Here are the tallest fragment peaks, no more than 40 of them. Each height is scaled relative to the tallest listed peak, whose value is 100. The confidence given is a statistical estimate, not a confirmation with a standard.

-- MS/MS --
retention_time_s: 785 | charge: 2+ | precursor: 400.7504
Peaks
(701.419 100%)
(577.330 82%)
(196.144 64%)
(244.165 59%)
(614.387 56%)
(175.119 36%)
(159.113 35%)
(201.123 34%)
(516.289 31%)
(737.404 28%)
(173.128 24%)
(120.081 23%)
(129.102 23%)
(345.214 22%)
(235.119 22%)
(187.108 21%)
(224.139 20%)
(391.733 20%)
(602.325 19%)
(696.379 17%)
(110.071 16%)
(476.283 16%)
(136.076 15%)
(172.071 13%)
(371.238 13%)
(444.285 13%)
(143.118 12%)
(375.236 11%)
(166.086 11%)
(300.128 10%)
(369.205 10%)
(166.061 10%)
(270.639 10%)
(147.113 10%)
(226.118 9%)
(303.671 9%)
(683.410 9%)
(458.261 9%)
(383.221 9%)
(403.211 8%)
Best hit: VSGIVTPK
Posterior probability: 99%
Elemental formula: C36H65N9O11
Calculated monoisotopic mass: 799.4804 Da
Backbone bonds with an ion: 6 of 7
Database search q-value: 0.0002
Species: Akkermansia muciniphila
Peak assignments: 129.102: y1-H2O, 147.113: y1, 159.113: a2, 187.108: b2, 226.118: b3-H2O, 244.165: y2, 345.214: y3, 444.285: y4, 614.387: y6, 683.410: y7-H2O, 701.419: y7

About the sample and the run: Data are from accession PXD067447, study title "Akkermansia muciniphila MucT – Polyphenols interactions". Species sampled: Akkermansia muciniphila ATCC BAA-835. Proteins were subjected to digestion with trypsin. Fragmentation was carried out by HCD, with Orbitrap Exploris 480 as the instrument.